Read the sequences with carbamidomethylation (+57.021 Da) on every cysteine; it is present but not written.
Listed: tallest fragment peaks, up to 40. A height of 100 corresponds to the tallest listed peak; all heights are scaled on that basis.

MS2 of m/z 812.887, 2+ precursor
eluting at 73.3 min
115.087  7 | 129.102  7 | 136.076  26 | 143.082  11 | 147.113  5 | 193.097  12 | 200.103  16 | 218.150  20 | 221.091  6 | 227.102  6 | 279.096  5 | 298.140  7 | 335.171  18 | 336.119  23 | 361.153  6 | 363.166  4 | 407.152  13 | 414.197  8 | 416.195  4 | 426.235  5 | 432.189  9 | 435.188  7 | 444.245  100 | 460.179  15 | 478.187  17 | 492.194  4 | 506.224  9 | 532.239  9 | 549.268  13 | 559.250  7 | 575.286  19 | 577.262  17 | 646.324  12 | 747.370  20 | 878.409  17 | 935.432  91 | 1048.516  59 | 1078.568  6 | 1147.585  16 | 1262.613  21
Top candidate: AAGYDVIGMTAMPEAK (confidence 0.99)
Modified residues: none | Formula: C70H113N17O23S2 | Matched intensity: 88% | Cleavages seen: 13 of 15 | Source protein: S-methyl-5'-thioadenosine phosphorylase (mtnP, A0A3G8M640) | Protein positions: 177-192 | Observed mass: 1623.759 Da
Peaks accounted for: 444.245 y4 | 935.432 y9 | 1048.516 y10 | 136.076 Imm-Y | 336.119 int(GYD) | 1262.613 y12 | 747.370 b8 | 218.150 y2 | 575.286 y5 | 335.171 a4 | 577.262 b6 | 878.409 b9 | 1147.585 y11 | 200.103 b3 | 460.179 b5-H2O | 549.268 a6 | 646.324 y6 | 193.097 int(GY-CO) | 143.082 b2 | 435.188 int(GYDV) | 115.087 a2 | 298.140 int(PEA) | 559.250 b6-H2O | 129.102 y1-H2O | 221.091 int(GY) | 227.102 int(PE) | 361.153 int(GMTA) | 426.235 y4-H2O | 147.113 y1 | 279.096 int(YD) | 363.166 b4

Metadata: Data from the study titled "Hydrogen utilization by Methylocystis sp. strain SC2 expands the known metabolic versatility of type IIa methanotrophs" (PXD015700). The material is from Methylocystis hydrogenophila. Experimental condition: strain: SC2; material: cells. Enzymatic digestion was performed using trypsin. The spectra were recorded on Q Exactive.